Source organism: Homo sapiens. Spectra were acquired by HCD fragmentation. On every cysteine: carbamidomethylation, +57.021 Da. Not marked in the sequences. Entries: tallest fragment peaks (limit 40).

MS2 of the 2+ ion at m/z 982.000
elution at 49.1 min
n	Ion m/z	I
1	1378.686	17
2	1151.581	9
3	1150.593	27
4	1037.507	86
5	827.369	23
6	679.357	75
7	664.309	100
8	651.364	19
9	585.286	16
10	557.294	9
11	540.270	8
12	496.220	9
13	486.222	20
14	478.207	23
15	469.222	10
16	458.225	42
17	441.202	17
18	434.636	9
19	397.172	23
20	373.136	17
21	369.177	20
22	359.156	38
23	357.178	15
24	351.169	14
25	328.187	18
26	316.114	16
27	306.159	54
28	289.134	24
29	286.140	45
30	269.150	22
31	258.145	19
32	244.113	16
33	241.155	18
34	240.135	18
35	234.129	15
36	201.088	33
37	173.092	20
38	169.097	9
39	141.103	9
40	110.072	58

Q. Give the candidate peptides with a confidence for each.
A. AEDGIVLDLPLYPAHPQD
Match confidence: secure

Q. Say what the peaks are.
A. {"y6": 664.309, "y9": 1037.507, "internal-PLYPAH": 679.357, "imm H": 110.072, "internal-PAH": 306.159, "internal-DGI": 286.140, "a5": 458.225, "y3": 359.156, "b2": 201.088, "y10": 1150.593, "y7": 827.369, "y4-H2O": 478.207, "b5": 486.222, "a2": 173.092, "internal-VLD": 328.187, "b4": 373.136, "b6": 585.286, "b3": 316.114, "internal-YPAH": 469.222, "y4": 496.220, "a6": 557.294, "internal-PA": 169.097, "internal-PA-CO": 141.103}

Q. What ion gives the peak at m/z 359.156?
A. m/z 359.156: y3, the last 3 residues (PQD), charge 1+.

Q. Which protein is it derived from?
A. Phenazine biosynthesis-like domain-containing protein (PBLD, P30039), residues 115 to 132.